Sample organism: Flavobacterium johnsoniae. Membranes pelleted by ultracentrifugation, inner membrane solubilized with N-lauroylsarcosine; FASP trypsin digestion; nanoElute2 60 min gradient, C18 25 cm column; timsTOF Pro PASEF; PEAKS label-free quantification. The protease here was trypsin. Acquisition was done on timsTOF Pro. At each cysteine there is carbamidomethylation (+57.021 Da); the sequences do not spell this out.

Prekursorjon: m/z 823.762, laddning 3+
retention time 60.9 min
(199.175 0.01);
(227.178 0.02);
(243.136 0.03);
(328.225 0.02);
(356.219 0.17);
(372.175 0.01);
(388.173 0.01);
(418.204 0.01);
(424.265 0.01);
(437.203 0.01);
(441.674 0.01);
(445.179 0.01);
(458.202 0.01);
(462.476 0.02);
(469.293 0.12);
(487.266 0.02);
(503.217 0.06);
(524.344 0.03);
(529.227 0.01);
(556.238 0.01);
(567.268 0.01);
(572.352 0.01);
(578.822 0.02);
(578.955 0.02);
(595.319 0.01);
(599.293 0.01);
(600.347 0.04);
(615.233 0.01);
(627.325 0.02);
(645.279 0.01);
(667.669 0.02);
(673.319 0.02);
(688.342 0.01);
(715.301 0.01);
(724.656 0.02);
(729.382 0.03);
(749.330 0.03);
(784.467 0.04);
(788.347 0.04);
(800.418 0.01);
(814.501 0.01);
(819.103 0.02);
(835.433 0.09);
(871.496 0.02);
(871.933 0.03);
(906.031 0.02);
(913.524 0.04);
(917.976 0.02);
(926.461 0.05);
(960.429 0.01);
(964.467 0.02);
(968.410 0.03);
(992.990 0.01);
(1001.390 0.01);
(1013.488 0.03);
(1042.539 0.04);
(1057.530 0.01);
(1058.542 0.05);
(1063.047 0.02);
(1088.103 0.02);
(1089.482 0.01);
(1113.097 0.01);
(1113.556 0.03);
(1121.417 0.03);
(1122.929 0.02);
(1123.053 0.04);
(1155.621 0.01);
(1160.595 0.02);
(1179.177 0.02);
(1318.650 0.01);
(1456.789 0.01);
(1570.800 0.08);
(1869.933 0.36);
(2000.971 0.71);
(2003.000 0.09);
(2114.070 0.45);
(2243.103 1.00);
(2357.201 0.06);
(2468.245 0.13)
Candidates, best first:
* IIELMEAVDNWIEEPVRDVAK - confident
Mods: none | Chemical formula: C110H177N27O35S | Theoretical neutral mass: 2468.2621 Da | Share of listed intensity explained: 74% | Bonds covered: 11 of 20 | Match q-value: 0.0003 | Protein's organism: Flavobacterium johnsoniae | Neutral mass: 2468.264 Da
Annotation: 227.178 = b_2; 243.136 = int IE; 328.225 = a_3; 356.219 = b_3; 372.175 = int IEE; 469.293 = b_4; 503.217 = int ELME; 600.347 = b_5; 729.382 = b_6; 784.467 = y_7; 800.418 = b_7; 835.433 = y_14^2+; 913.524 = y_8; 926.461 = y_16-H2O^2+; 1042.539 = y_9; 1057.530 = y_18^2+; 1113.556 = y_19-NH3^2+; 1155.621 = y_10; 1570.800 = y_13; 1869.933 = y_16; 2000.971 = y_17; 2114.070 = y_18; 2243.103 = y_19